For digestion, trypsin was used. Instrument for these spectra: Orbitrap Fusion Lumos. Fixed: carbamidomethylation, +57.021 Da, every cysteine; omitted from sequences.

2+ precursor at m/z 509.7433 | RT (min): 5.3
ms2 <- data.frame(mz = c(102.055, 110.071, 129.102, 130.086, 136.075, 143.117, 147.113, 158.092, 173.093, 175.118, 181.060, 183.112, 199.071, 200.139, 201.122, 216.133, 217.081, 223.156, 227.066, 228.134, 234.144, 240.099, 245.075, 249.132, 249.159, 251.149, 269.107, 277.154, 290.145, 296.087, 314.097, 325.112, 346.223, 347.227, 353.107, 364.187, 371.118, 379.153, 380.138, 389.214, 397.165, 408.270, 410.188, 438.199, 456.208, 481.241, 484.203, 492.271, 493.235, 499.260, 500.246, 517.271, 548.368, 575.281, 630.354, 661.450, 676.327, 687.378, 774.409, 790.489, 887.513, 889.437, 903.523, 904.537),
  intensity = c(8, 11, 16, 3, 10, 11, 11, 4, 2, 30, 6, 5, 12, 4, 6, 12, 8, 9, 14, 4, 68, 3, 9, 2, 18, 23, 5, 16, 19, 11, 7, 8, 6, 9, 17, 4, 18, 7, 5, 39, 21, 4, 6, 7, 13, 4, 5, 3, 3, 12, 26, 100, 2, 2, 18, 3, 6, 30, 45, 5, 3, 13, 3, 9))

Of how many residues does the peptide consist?
9 residues in total.

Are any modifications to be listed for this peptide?
The answer is no.

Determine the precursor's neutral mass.
A neutral mass of 1017.472 Da follows from (m/z − 1.00728) × 2.

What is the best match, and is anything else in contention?
1. EDSGIQVDR (prob. 99%)

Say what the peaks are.
102.055 a1
158.092 y1-NH3
175.118 y1
200.139 internal QV-CO
217.081 a2
227.066 b2-H2O
228.134 internal QV
245.075 b2
290.145 y2
314.097 b3-H2O
371.118 b4-H2O
389.214 y3
484.203 b5-H2O
499.260 y4-H2O
500.246 y4-NH3
517.271 y4
630.354 y5
687.378 y6
774.409 y7
889.437 y8

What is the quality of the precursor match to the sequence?
Calc. m/z 509.7436, error -0.6 ppm.

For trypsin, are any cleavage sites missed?
No.